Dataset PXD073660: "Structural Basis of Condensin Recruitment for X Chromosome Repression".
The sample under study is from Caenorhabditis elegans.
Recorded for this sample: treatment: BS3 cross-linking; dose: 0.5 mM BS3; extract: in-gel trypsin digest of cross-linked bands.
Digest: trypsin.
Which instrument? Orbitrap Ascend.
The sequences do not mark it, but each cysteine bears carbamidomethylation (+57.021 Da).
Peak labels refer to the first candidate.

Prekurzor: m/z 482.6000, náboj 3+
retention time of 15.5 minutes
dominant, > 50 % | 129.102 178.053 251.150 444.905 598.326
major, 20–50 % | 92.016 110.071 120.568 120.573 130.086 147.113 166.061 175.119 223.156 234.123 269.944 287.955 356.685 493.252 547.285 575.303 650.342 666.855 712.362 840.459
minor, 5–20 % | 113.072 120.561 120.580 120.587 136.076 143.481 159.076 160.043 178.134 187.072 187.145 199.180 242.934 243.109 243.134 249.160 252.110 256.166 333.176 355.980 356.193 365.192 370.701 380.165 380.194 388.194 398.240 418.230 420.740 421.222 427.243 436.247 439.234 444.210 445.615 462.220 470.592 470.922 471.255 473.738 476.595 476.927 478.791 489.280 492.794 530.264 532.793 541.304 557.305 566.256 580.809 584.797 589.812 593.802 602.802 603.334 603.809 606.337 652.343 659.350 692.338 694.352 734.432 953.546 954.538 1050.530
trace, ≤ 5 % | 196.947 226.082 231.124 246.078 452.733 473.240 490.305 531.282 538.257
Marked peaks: 147.113 (y(1)); 333.176 (y(3)); 462.220 (y(4)); 575.303 (y(5)); 712.362 (y(6)); 356.685 (y(6)²⁺); 840.459 (y(7)); 953.546 (y(8)); 541.304 (y(9)²⁺); 598.326 (y(10)²⁺); 666.855 (y(11)²⁺); 444.905 (y(11)³⁺); 251.150 (b(2)); 365.192 (b(3)); 493.252 (b(4)); 606.337 (b(5)); 734.432 (b(6)); 436.247 (b(7)²⁺); 492.794 (b(8)²⁺); 650.342 (b(11)²⁺); 129.102 (y(1)-H2O); 130.086 (y(1)-NH3); 444.210 (y(4)-H2O); 694.352 (y(6)-H2O); 532.793 (y(9)-NH3²⁺); 589.812 (y(10)-NH3²⁺); 427.243 (b(7)-H2O²⁺); 223.156 (a(2)); 476.595 (precursor-H2O³⁺); 476.927 (precursor-NH3³⁺); 159.076 (internal-EG-CO); 187.072 (internal-EG); 243.109 (internal-NQ); 243.134 (internal-LE); 252.110 (internal-HN); 356.193 (internal-NQI); 380.165 (internal-HNQ); 380.194 (internal-HLE); 110.071 (Imm-H)
Proposed peptide: LHNQIKHLEGEK
Estimated confidence: almost certain
Not ruled out: none found
Modifications: none; Intensity explained: 57%; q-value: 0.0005